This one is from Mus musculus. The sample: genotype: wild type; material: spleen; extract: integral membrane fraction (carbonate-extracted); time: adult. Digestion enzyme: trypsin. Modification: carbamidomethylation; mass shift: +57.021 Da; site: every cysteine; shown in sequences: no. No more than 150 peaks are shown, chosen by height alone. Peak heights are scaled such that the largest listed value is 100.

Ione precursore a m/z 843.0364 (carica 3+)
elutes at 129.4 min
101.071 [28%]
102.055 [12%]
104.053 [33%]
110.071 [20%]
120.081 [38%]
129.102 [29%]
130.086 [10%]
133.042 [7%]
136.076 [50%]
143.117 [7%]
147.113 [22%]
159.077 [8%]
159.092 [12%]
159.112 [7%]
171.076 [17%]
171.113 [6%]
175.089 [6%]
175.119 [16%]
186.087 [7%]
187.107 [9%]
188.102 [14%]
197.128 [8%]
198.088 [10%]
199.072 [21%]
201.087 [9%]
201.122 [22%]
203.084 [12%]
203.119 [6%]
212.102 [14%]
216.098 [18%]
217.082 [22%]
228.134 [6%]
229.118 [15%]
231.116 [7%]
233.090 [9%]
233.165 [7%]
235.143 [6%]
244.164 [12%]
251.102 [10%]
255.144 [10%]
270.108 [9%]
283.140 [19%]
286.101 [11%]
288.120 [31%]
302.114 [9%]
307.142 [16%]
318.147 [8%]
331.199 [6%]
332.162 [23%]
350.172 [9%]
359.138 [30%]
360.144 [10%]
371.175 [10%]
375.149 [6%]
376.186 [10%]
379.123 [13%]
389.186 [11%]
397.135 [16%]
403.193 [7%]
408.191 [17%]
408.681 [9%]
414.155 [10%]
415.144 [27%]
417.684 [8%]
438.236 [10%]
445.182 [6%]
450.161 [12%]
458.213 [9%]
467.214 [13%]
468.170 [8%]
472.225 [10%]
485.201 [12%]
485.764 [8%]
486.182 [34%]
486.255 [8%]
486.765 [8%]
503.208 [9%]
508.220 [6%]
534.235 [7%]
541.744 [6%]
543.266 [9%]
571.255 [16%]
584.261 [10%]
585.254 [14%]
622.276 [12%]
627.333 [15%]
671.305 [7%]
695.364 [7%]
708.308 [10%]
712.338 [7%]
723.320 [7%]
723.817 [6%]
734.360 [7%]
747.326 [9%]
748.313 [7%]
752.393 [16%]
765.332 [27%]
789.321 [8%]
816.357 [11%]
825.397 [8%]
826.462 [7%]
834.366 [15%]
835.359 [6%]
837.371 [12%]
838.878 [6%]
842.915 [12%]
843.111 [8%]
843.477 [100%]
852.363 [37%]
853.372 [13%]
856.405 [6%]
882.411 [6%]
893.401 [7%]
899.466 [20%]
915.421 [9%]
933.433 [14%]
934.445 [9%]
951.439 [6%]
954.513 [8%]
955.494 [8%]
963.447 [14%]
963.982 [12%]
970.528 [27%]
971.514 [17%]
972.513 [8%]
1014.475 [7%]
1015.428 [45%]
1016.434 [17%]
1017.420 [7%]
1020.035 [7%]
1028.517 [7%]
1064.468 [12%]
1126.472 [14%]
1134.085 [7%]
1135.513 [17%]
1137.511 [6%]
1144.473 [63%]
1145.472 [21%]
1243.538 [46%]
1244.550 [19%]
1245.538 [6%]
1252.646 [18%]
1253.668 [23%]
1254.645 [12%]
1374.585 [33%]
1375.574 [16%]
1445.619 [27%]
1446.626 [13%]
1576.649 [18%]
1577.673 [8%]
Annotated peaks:
* 147.113 = y1
* 307.142 = y2
* 408.191 = y3
* 571.255 = y4
* 708.308 = y5
* 1015.428 = y8
* 508.220 = y8 2+
* 1144.473 = y9
* 1243.538 = y10
* 622.276 = y10 2+
* 1374.585 = y11
* 1445.619 = y12
* 723.320 = y12 2+
* 1576.649 = y13
* 216.098 = b2
* 503.208 = b5
* 765.332 = b7
* 852.363 = b8
* 951.439 = b9
* 129.102 = y1-H2O
* 130.086 = y1-NH3
* 417.684 = y7-H2O 2+
* 1126.472 = y9-H2O
* 198.088 = b2-H2O
* 199.072 = b2-NH3
* 286.101 = b3-NH3
* 414.155 = b4-H2O
* 415.144 = b4-NH3
* 485.201 = b5-H2O
* 486.182 = b5-NH3
* 584.261 = b6-H2O
* 585.254 = b6-NH3
* 747.326 = b7-H2O
* 748.313 = b7-NH3
* 834.366 = b8-H2O
* 835.359 = b8-NH3
* 933.433 = b9-H2O
* 1064.468 = b10-H2O
* 1135.513 = b11-H2O
* 101.071 = a1
* 188.102 = a2
* 837.371 = precursor-NH3 3+
* 143.117 = internal AV-CO
* 159.112 = internal SV-CO
* 171.113 = internal AV
* 175.089 = internal MA-CO
* 187.107 = internal SV
* 201.087 = internal EA
* 201.122 = internal VE-CO
* 203.084 = internal MA
* 203.119 = internal VM-CO
* 217.082 = internal SE
* 229.118 = internal VE
* 231.116 = internal VM
* 233.090 = internal YS-H2O
* 251.102 = internal YS
* 270.108 = internal SEA-H2O
* 288.120 = internal SEA
* 318.147 = internal SVM
* 332.162 = internal VYS-H2O
* 350.172 = internal VYS
* 375.149 = internal SSEA
* 389.186 = internal SVMA
* 445.182 = internal YSGH
* 102.055 = immonium E
* 104.053 = immonium M
* 110.071 = immonium H
* 133.042 = immonium C(cam)
* 136.076 = immonium Y
* 723.817 = y12 2+ M+1
* 853.372 = b8 M+1
* 934.445 = b9-H2O M+1
* 1016.434 = y8 M+1
* 1145.472 = y9 M+1
* 1244.550 = y10 M+1
* 1446.626 = y12 M+1
Leading candidate: QSSEAVYSVMAMVEYSGHYTCK [very strong, 99%]
PTMs: only the fixed ones
Error: +0.3 ppm
Explained intensity: 58%
Bonds covered: 15 of 21
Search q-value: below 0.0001
Source protein: Platelet endothelial cell adhesion molecule (Pecam1, Q08481)
Protein positions: 273-294